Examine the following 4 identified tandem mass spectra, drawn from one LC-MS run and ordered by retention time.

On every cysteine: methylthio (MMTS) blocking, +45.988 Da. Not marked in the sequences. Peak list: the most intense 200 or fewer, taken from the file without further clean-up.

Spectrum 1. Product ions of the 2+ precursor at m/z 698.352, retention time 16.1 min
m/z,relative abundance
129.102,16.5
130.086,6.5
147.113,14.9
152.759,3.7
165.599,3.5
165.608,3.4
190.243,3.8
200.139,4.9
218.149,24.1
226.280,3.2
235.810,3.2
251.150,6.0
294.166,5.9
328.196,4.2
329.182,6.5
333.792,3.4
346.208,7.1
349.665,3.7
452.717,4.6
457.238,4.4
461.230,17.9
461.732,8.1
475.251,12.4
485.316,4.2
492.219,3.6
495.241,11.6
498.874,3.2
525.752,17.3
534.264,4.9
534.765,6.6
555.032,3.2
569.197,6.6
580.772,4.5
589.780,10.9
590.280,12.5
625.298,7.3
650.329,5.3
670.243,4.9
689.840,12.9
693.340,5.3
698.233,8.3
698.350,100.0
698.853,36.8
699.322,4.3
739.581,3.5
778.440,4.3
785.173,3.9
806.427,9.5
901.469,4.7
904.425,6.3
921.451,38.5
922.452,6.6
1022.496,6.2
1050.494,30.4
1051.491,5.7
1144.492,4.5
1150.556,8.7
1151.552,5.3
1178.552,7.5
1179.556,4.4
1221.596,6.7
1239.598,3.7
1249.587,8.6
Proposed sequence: RHNSPTLDEQAK
Confidence: very strong
Could also be: nothing close
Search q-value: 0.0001; Protein: Glycine cleavage system P protein (AXG93_1062s1130, A0A176W5Y8); Position in protein: 86-97
Ion assignments:
129.102  y1-H2O
130.086  y1-NH3
147.113  y1
200.139  y2-H2O
218.149  y2
294.166  b2
328.196  y3-H2O
329.182  y3-NH3
346.208  y3
452.717  b8-NH3 2+
457.238  y4-H2O
461.230  b8 2+
461.732  b8 2+ iso1
475.251  y4
495.241  b4
525.752  b9 2+
580.772  b10-H2O 2+
589.780  b10 2+
590.280  y5
625.298  b11 2+
689.840  precursor-NH3 2+
693.340  b6
698.350  precursor 2+
698.853  precursor 2+ iso1
806.427  b7
901.469  y8
904.425  b8-NH3
921.451  b8
922.452  b8 iso1
1022.496  a9
1050.494  b9
1051.491  b9 iso1
1150.556  a10
1151.552  a10 iso1
1178.552  b10
1179.556  b10 iso1
1221.596  y11-H2O
1239.598  y11
1249.587  b11

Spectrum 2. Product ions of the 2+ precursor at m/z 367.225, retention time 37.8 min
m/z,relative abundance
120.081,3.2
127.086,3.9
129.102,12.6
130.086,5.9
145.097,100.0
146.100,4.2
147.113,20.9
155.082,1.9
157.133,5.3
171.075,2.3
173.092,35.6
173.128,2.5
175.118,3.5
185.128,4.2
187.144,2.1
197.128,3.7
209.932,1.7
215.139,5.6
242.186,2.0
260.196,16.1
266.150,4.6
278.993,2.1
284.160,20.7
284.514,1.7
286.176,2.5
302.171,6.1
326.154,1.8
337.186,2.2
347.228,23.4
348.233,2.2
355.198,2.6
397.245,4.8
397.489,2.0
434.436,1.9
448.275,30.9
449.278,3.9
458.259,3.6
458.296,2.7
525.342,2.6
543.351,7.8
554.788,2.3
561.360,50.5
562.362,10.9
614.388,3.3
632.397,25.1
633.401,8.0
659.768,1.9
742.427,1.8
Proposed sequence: TALTSLK
Confidence: very strong
Could also be: nothing close
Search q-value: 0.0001; Protein: non-specific serine/threonine protein kinase (AXG93_1712s1300, A0A176W0C2); Position in protein: 457-463
Ion assignments:
129.102  y1-H2O
130.086  y1-NH3
145.097  a2
146.100  a2 iso1
147.113  y1
155.082  b2-H2O
157.133  internal AL-CO
173.092  b2
185.128  internal AL
187.144  internal LT-CO
197.128  internal LT-H2O
215.139  internal LT
242.186  y2-H2O
260.196  y2
284.160  internal LTS-H2O
286.176  b3
302.171  internal LTS
347.228  y3
348.233  y3 iso1
448.275  y4
449.278  y4 iso1
543.351  y5-H2O
561.360  y5
562.362  y5 iso1
614.388  y6-H2O
632.397  y6
633.401  y6 iso1

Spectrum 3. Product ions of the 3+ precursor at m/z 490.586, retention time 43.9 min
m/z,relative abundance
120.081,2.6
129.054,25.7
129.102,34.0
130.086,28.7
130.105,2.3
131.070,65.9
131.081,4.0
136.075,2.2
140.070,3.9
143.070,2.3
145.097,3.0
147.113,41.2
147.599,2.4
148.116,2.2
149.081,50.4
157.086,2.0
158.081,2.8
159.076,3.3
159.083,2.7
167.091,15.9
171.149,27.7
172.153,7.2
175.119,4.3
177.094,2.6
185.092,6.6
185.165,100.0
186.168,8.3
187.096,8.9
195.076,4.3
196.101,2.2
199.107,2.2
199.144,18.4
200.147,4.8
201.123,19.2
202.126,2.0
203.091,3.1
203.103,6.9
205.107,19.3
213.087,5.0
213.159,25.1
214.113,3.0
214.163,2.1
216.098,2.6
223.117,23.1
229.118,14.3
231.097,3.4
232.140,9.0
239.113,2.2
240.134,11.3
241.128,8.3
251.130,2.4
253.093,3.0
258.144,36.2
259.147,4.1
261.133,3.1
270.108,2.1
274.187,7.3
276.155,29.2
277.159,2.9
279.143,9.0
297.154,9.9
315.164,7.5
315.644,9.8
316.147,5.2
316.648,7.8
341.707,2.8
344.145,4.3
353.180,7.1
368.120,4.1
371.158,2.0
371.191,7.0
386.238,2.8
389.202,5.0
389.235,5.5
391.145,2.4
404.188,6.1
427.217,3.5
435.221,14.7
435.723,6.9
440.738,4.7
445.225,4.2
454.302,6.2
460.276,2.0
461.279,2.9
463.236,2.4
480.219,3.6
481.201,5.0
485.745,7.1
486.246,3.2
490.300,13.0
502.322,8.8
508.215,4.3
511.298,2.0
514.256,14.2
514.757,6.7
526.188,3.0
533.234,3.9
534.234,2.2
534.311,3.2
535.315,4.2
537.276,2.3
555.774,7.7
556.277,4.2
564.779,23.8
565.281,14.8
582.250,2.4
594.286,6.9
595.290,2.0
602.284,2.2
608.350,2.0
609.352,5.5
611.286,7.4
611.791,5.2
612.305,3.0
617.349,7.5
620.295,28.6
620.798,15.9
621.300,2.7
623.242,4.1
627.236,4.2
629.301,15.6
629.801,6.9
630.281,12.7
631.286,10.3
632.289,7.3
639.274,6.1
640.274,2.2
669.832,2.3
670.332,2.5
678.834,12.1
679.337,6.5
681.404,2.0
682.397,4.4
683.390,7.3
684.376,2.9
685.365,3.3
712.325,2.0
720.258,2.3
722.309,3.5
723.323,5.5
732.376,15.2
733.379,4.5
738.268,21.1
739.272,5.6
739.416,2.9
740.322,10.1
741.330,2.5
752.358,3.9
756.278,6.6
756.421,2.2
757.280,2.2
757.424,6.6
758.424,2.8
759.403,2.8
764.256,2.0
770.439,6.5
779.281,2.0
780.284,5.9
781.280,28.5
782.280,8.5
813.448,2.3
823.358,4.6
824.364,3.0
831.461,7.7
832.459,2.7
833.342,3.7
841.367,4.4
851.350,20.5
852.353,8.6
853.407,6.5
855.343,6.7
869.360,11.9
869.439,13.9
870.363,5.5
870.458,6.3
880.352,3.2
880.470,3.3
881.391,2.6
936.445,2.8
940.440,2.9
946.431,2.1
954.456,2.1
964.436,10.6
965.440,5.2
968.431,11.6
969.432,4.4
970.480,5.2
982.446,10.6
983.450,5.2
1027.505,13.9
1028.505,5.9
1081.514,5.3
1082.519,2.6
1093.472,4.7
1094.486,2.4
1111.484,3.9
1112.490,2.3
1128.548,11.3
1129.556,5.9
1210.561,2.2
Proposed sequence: IVETGTHDDLIEK
Confidence: very strong
Could also be: nothing close
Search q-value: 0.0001; Protein: Uncharacterized protein (AXG93_3661s1240, A0A176VJH5); Position in protein: 645-657
Ion assignments:
129.102  y1-H2O
130.086  y1-NH3
130.105  y1-H2O iso1
147.113  y1
148.116  y1 iso1
185.165  a2
186.168  a2 iso1
213.159  b2
214.163  b2 iso1
258.144  y2-H2O
259.147  y2-H2O iso1
276.155  y2
277.159  y2 iso1
344.145  internal DDL
368.120  internal HDD
389.235  y3
435.221  y7 2+
435.723  y7 2+ iso1
481.201  internal HDDL
485.745  y8 2+
486.246  y8 2+ iso1
502.322  y4
514.256  y9 2+
514.757  y9 2+ iso1
555.774  y10-H2O 2+
556.277  y10-H2O 2+ iso1
564.779  y10 2+
565.281  y10 2+ iso1
617.349  y5
620.295  y11-H2O 2+
620.798  y11-H2O 2+ iso1
621.300  y11-H2O 2+ iso2
629.301  y11 2+
629.801  y11 2+ iso1
669.832  y12-H2O 2+
670.332  y12-H2O 2+ iso1
678.834  y12 2+
679.337  y12 2+ iso1
732.376  y6
733.379  y6 iso1
853.407  b8
869.439  y7
940.440  a9
968.431  b9
969.432  b9 iso1
970.480  y8
1027.505  y9
1028.505  y9 iso1
1081.514  b10
1082.519  b10 iso1
1128.548  y10
1129.556  y10 iso1

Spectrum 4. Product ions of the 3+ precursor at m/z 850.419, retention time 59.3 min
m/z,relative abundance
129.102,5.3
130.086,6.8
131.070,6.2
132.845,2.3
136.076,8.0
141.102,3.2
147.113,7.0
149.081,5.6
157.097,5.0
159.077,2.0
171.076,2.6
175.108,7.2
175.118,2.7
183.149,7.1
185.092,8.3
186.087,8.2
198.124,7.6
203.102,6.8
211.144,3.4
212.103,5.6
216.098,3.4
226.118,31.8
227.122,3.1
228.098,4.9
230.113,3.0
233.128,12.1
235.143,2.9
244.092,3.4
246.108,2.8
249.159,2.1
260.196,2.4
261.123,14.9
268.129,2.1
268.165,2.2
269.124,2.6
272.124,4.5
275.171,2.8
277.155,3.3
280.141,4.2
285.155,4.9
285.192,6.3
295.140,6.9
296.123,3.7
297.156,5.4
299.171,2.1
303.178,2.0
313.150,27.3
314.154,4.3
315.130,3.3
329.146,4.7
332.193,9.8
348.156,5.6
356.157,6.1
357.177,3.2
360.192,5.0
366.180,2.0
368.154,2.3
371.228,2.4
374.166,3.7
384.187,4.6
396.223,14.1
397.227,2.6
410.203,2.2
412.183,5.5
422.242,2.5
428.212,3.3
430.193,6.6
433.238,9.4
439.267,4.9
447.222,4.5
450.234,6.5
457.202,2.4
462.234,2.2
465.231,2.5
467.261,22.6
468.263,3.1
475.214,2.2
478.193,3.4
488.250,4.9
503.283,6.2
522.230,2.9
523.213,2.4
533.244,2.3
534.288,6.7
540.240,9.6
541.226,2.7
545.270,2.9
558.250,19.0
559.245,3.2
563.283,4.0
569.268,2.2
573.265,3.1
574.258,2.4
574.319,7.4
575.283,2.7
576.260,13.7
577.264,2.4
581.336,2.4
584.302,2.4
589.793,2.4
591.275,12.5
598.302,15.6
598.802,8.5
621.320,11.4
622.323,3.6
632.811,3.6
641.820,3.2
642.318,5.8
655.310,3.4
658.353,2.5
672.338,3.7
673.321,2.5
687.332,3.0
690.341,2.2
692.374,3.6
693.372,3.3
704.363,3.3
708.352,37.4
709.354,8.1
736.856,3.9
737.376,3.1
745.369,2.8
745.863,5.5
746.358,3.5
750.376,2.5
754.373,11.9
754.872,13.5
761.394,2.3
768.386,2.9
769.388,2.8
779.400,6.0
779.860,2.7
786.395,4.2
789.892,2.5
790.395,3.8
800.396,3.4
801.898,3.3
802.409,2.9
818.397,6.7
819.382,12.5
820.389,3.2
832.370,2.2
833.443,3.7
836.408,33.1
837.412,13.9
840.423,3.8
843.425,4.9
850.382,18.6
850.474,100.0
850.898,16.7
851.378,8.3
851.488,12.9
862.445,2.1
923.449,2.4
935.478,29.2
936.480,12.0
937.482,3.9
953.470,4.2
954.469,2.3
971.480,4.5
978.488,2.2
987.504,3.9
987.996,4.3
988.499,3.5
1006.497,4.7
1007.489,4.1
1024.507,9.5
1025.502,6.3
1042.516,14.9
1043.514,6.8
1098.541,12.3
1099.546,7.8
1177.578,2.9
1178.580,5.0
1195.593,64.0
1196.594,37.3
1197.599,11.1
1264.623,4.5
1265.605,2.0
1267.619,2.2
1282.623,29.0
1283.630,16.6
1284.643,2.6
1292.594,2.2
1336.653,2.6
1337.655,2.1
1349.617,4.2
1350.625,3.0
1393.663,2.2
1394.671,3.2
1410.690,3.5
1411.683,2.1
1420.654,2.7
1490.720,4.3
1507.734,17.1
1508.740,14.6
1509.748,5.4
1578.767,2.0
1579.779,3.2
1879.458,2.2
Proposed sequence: TTSGTQPLGQAPQSPYVQSSTTGQK
Confidence: very strong
Could also be: nothing close
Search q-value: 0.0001; Protein: GRAM domain-containing protein (AXG93_392s1190, A0A176WSL9); Position in protein: 96-120
Ion assignments:
129.102  y1-H2O
130.086  y1-NH3
136.076  immonium Y
147.113  y1
159.077  internal GT
175.108  a2
183.149  internal PL-CO
185.092  b2-H2O
186.087  internal GQ
198.124  internal QP-CO
203.102  b2
211.144  internal PL
212.103  internal TQ-H2O
216.098  internal QS
226.118  internal QP
227.122  internal QP iso1
228.098  internal TSG-H2O
230.113  internal TQ
233.128  internal PY-CO
246.108  internal TSG
261.123  internal PY
268.165  internal PLG
272.124  b3-H2O
275.171  y2
295.140  internal PQS-H2O
297.156  internal QAP
299.171  internal LGQ
313.150  internal PQS
314.154  internal PQS iso1
329.146  b4-H2O
332.193  y3
348.156  internal SPY
360.192  internal PYV
374.166  internal SGTQ
384.187  internal GTQP
396.223  internal QPLG
397.227  internal QPLG iso1
410.203  internal PQSP
430.193  b5-H2O
433.238  y4
447.222  internal SPYV
467.261  internal PLGQA
468.263  internal PLGQA iso1
488.250  internal PYVQ
534.288  y5
558.250  b6-H2O
573.265  internal PQSPY
575.283  internal PYVQS
576.260  b6
577.264  b6 iso1
589.793  y11-NH3 2+
598.302  y11 2+
598.802  y11 2+ iso1
621.320  y6
622.323  y6 iso1
632.811  y12-H2O 2+
641.820  y12 2+
655.310  b7-H2O
672.338  internal PQSPYV
673.321  b7
690.341  y7-H2O
708.352  y7
709.354  y7 iso1
745.369  y14-H2O 2+
745.863  y14-NH3 2+
754.373  y14 2+
754.872  y14 2+ iso1
768.386  b8-H2O
769.388  b8-H2O iso1
786.395  b8
789.892  y15 2+
790.395  y15 2+ iso1
818.397  y8-H2O
819.382  y8-NH3
820.389  y8-NH3 iso1
836.408  y8
837.412  y8 iso1
843.425  b9
935.478  y9
936.480  y9 iso1
937.482  y9 iso2
953.470  b10-H2O
954.469  b10-H2O iso1
971.480  b10
978.488  y19-H2O 2+
987.504  y19 2+
1024.507  b11-H2O
1025.502  b11-H2O iso1
1042.516  b11
1043.514  b11 iso1
1098.541  y10
1099.546  y10 iso1
1177.578  y11-H2O
1178.580  y11-NH3
1195.593  y11
1196.594  y11 iso1
1197.599  y11 iso2
1264.623  y12-H2O
1265.605  y12-NH3
1267.619  b13
1282.623  y12
1283.630  y12 iso1
1284.643  y12 iso2
1336.653  b14-H2O
1337.655  b14-H2O iso1
1393.663  y13-NH3
1394.671  y13-NH3 iso1
1410.690  y13
1411.683  y13 iso1
1490.720  y14-NH3
1507.734  y14
1508.740  y14 iso1
1509.748  y14 iso2
1578.767  y15
1579.779  y15 iso1

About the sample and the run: The sample material stems from Marchantia polymorpha. Digest: trypsin. Spectra were acquired by HCD fragmentation; the instrument was Orbitrap Exploris 480.